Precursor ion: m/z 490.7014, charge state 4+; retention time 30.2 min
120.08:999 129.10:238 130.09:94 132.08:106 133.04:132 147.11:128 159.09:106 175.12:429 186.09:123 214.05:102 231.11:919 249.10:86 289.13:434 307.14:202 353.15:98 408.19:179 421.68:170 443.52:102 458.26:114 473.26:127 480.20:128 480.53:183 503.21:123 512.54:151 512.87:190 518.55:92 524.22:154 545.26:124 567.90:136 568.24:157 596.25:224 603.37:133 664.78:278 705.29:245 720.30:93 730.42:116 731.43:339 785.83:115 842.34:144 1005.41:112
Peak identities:
- 120.08: imm F
- 129.10: y1-H2O
- 130.09: y1-NH3
- 133.04: imm C(cam)
- 147.11: y1
- 159.09: imm W
- 231.11: a2
- 289.13: y2-H2O
- 307.14: y2
- 353.15: y5++
- 408.19: y3
- 421.68: y6++
- 443.52: y9+++
- 503.21: y7++
- 524.22: y11+++
- 545.26: y4
- 567.90: y12+++
- 568.24: y12+++ 13C
- 596.25: y8++
- 664.78: y9++
- 705.29: y5
- 720.30: y10-NH3++
- 785.83: y11++
- 842.34: y6
- 1005.41: y7
First choice: [Glu->pyro-Glu]-EFMNQHWYHC[Carbamidomethyl]HTC[Carbamidomethyl]K
P(correct): 0.70
Precursor neutral mass: 1958.776 Da

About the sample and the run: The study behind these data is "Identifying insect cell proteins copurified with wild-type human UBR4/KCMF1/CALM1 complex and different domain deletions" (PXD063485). Sample source (organism): Trichoplusia ni. Sample conditions: strain: High Five cells; material: purified recombinant human UBR4/KCMF1/CALM1 complex with copurified insect proteins; extract: HisTrap affinity and size-exclusion purification. Proteins were proteolysed with trypsin. The instrument in this experiment was Orbitrap Exploris 480; ions were fragmented by HCD.